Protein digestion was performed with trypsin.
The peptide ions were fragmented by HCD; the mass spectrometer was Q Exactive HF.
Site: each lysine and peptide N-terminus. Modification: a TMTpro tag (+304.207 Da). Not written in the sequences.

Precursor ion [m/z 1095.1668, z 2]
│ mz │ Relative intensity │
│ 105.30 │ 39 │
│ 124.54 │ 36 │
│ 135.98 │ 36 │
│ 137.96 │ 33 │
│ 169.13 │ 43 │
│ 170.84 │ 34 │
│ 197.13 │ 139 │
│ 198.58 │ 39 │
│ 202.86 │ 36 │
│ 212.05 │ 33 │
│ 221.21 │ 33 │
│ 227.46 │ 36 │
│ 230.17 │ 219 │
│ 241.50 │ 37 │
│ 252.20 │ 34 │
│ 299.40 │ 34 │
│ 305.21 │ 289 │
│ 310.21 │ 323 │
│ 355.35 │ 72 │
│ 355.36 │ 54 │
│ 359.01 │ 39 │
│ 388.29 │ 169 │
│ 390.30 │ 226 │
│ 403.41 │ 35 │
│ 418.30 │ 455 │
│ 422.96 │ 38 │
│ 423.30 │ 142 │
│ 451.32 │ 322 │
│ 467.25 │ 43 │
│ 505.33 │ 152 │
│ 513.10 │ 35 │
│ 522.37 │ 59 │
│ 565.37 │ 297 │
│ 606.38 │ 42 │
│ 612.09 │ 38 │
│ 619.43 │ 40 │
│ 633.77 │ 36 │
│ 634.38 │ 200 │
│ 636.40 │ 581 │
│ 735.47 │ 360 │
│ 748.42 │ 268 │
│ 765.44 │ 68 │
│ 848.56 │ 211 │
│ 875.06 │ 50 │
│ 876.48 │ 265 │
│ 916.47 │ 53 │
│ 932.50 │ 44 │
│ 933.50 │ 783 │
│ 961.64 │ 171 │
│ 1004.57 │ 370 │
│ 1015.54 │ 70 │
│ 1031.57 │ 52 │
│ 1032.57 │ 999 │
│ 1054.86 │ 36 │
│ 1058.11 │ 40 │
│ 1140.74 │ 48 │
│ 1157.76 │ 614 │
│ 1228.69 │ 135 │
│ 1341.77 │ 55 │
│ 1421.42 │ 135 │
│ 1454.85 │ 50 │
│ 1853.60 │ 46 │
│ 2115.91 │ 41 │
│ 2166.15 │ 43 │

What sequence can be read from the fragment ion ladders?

The precursor ion (m/z 1095.1668, charge 2+) has a neutral mass of 2188.319 Da.

y series, C-terminal residue first, counted from water plus a proton (19.018):
y1 451.32: +432.30 = K(+304.21)
y2 565.37: +114.05 = N
y3 636.40: +71.03 = A
y4 735.47: +99.07 = V
y5 848.56: +113.09 = L/I
y6 961.64: +113.08 = L/I
y8 1157.76: +196.12 = a gap, perhaps P + V
Step from the last y ion to MH+: 1031.57 = a gap, left open

b fragments, read from the N-terminus, starting with one proton (1.007):
b1 418.30: +417.29 = L/I with the terminal +304.21
b2 505.33: +87.03 = S
b3 634.38: +129.05 = E
b4 748.42: +114.04 = N
b5 876.48: +128.06 = Q
b6 933.50: +57.02 = G
b7 1032.57: +99.07 = V
b9 1228.69: +196.12 = a gap, perhaps P + V
b10 1341.77: +113.08 = L/I
b11 1454.85: +113.08 = L/I

Partial sequence: LSENQGV<gap 196.12>LLVANK. Any L could be I.

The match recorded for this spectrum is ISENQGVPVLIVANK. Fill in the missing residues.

The gap of 196.12 is PV, calculated 196.121.
Peptide mass: 2188.308 Da (calculated).

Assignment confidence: confident, 99%
Marked peaks:
mz,ion
169.13,VP-CO internal
197.13,VP internal
305.21,cleaved tag
310.21,PVL internal
390.30,a1
418.30,b1
423.30,PVLI internal
451.32,y1
505.33,b2
522.37,PVLIV internal
565.37,y2
606.38,a3
634.38,b3
636.40,y3
735.47,y4
748.42,b4
848.56,y5
876.48,b5
916.47,b6-NH3
933.50,b6
961.64,y6
1004.57,a7
1015.54,b7-NH3
1032.57,b7
1140.74,y8-NH3
1157.76,y8
1228.69,b9
1341.77,b10
1454.85,b11